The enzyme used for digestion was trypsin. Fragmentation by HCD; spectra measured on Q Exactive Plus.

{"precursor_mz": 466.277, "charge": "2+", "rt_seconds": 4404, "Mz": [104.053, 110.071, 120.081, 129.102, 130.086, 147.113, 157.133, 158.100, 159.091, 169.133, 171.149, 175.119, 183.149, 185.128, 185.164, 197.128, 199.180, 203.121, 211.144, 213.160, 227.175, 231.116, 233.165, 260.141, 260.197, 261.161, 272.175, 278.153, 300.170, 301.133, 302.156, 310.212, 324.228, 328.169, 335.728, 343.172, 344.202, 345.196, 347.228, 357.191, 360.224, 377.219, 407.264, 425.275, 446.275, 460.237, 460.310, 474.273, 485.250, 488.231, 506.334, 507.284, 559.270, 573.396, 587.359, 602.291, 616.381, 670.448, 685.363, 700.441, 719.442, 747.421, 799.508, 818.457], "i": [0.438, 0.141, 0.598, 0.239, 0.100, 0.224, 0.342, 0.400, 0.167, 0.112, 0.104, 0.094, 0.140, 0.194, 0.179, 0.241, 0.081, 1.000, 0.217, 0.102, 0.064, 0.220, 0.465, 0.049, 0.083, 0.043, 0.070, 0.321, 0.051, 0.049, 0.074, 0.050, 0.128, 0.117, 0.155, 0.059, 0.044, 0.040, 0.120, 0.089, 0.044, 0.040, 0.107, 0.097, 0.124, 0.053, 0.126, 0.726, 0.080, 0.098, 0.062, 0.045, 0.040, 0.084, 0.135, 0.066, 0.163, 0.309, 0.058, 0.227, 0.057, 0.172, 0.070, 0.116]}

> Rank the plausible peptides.
1) LAMGIWIK (confidence 99%)

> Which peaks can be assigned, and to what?
104.05 Imm-M, 157.13 a2, 129.10 y1-H2O, 147.11 y1, 185.13 b2, 747.42 y6, 159.09 Imm-W, 616.38 y5, 446.28 y3, 818.46 y7, 130.09 y1-NH3, 488.23 int. MGIW, 357.19 int. GIW, 260.20 y2

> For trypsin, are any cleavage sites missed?
Zero missed sites.

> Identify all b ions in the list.
b2.

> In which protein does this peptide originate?
ATP-binding cassette sub-family B member 6 (ABCB6, Q9NP58), residues 136 to 143.

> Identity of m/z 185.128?
m/z 185.128, ion b2, the first 2 residues (LA), charge 1+.